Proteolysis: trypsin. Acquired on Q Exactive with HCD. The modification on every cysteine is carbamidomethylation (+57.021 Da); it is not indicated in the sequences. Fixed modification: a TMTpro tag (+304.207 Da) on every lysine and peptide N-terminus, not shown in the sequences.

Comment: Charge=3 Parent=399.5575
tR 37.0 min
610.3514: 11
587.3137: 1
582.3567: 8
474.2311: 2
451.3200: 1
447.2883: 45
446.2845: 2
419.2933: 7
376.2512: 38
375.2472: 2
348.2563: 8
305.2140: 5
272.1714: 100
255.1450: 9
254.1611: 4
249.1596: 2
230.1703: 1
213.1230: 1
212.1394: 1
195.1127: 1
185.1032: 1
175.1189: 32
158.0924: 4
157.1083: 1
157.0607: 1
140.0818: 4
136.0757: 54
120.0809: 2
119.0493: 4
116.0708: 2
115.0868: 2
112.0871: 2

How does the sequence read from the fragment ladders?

The precursor, m/z 399.5575 with charge state 3+, has neutral mass 1195.651 Da.

y ions: C-terminus first, starting mass water plus a proton (19.018):
y1 175.1189: +156.1011 = R
y2 272.1714: +97.0525 = P
y4 474.2311: +202.0597 = a gap that fits A + M, or D + S (order open)
y5 587.3137: +113.0826 = L/I
MH+ exceeds the last y ion by 609.34, corresponding to an unassigned stretch

The b series goes from the N-terminus, and its starting value is a proton (1.007):
b1 376.2512: +375.2439 = A with the terminal +304.21
b2 447.2883: +71.0371 = A
b3 610.3514: +163.0631 = Y

That gives AAYL{202.0597}PR; these steps do not settle the rest. Mass does not tell L from I, so L stands for either.

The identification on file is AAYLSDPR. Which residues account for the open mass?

SD accounts for the 202.0597 gap (calc. 202.059).
Peptide mass: 1195.652 Da (calculated).

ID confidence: high, 99%
Peak assignments: {"175.1189": "y1", "272.1714": "y2", "474.2311": "y4", "587.3137": "y5", "376.2512": "b1", "447.2883": "b2", "610.3514": "b3", "157.1083": "y1-H2O", "158.0924": "y1-NH3", "254.1611": "y2-H2O", "255.1450": "y2-NH3", "348.2563": "a1", "419.2933": "a2", "582.3567": "a3", "112.0871": "immonium R-NH3", "136.0757": "immonium Y", "305.2140": "cleaved tag"}